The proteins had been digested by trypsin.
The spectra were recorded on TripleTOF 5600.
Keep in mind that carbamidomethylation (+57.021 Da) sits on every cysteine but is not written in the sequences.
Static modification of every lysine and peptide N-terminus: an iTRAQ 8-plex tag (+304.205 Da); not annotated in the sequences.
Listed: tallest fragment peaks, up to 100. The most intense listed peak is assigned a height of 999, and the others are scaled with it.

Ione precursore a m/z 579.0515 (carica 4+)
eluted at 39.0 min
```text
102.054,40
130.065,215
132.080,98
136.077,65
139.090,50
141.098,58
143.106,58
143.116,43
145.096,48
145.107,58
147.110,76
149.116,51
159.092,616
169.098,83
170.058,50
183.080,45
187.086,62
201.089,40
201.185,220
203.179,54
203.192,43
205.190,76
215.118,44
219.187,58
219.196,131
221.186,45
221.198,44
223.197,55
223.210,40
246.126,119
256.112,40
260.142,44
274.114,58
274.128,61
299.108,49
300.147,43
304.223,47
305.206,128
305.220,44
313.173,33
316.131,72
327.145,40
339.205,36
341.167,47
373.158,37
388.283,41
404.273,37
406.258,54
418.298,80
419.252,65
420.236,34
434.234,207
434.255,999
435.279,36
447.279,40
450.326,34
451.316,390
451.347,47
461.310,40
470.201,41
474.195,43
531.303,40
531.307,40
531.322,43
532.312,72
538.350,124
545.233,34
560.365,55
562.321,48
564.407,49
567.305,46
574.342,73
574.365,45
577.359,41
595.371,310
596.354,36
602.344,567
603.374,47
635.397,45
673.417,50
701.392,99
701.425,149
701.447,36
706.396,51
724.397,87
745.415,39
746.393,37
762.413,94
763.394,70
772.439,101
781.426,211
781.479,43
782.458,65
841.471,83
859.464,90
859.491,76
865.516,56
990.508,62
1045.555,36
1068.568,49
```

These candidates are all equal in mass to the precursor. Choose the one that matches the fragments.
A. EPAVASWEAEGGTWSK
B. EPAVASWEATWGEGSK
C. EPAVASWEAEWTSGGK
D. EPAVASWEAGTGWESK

B, which is EPAVASWEATWGEGSK.

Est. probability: 99%
Peaks accounted for:
- y_1 +K, 451.32
- y_2 +S, 538.35
- y_3 +G, 595.37
- y_5 +GE, 781.43
- y_7 +TW, 1068.57
- b_1 +E, 434.26
- b_2 +P, 531.31
- b_3 +A, 602.34
- b_4 +V, 701.43
- b_5 +A, 772.44
- b_6 +S, 859.49
- b_7 +W, 1045.56
- y_3-18, 577.36
- y_4-18, 706.40
- b_6-18, 841.47
- a_1, 406.26
- a_3, 574.34
- a_4, 673.42
- PA internal, 169.10
- EA internal, 201.09
- WE internal, 316.13
- PAVA internal, 339.21
- ASWE internal, 474.20
- immonium E, 102.05
- immonium W, 159.09